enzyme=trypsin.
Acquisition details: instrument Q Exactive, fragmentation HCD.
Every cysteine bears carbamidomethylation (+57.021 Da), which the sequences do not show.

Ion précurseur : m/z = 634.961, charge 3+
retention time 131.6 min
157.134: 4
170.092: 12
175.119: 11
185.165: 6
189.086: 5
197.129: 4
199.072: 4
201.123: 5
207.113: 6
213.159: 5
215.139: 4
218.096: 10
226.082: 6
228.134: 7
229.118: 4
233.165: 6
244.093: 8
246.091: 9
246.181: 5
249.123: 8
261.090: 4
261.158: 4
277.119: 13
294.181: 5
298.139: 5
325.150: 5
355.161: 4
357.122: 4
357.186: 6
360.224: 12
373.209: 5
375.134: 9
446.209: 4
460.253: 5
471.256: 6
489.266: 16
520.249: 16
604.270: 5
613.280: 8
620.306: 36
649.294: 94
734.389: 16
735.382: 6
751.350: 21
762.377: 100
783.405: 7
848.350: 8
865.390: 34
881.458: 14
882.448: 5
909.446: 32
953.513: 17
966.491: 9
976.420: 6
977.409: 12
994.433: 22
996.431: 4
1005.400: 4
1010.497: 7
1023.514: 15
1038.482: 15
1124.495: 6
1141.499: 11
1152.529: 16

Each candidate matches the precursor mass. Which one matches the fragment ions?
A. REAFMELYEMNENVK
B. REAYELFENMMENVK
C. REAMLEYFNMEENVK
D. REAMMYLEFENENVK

Candidate B.

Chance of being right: 99%
Explained peaks: b(3)-H2O^2+ (170.09), int. NM-CO (218.10), int. EN-H2O (226.08), int. LF-CO (233.17), int. EN (244.09), int. NM (246.09), y(2) (246.18), int. FE-CO (249.12), int. ME (261.09), int. LF (261.16), int. FE (277.12), b(5)^2+ (325.15), int. ENM-H2O (357.12), b(3) (357.19), y(3) (360.22), int. ENM (375.13), y(4)-H2O (471.26), y(4) (489.27), b(4) (520.25), y(5) (620.31), b(5) (649.29), y(6) (751.35), b(6) (762.38), y(7) (865.39), b(7) (909.45), y(8)-H2O (976.42), y(8)-NH3 (977.41), y(8) (994.43), a(8) (1010.50), b(8) (1038.48), y(9) (1141.50), b(9) (1152.53)